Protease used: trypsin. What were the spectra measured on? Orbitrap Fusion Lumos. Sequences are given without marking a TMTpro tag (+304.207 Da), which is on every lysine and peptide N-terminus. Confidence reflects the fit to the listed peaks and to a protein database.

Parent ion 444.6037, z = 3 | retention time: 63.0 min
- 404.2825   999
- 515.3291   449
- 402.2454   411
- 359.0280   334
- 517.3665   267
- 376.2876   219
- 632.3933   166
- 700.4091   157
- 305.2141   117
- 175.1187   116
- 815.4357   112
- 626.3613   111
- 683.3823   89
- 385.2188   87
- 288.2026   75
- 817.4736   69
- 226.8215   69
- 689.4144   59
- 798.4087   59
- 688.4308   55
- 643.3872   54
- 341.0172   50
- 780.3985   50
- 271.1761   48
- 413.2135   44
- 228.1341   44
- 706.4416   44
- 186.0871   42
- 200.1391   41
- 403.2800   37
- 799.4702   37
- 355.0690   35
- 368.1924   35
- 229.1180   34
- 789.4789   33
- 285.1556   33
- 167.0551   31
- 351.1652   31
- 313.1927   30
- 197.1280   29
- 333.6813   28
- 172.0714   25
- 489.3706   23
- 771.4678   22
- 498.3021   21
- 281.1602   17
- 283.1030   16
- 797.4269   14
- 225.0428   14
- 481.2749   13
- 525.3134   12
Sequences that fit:
* VIDGQINLR, secure
Modifications: only the fixed ones
Chemical formula: C52[13C]7H103N15[15N]2O17
Calculated monoisotopic mass: 1330.7893 Da
Precursor error: -0.1 ppm
Stretches of unproven order: none
What each peak is: [(175.1187, "y1"), (288.2026, "y2"), (402.2454, "y3"), (515.3291, "y4"), (643.3872, "y5"), (700.4091, "y6"), (815.4357, "y7"), (404.2825, "b1"), (517.3665, "b2"), (632.3933, "b3"), (689.4144, "b4"), (817.4736, "b5"), (271.1761, "y2-17"), (385.2188, "y3-17"), (498.3021, "y4-17"), (626.3613, "y5-17"), (683.3823, "y6-17"), (797.4269, "y7-18"), (798.4087, "y7-17"), (376.2876, "a1"), (489.3706, "a2"), (789.4789, "a5"), (186.0871, "internal GQ"), (200.1391, "internal IN-28"), (228.1341, "internal IN"), (229.1180, "internal ID"), (413.2135, "internal GQIN"), (305.2141, "intact tag")]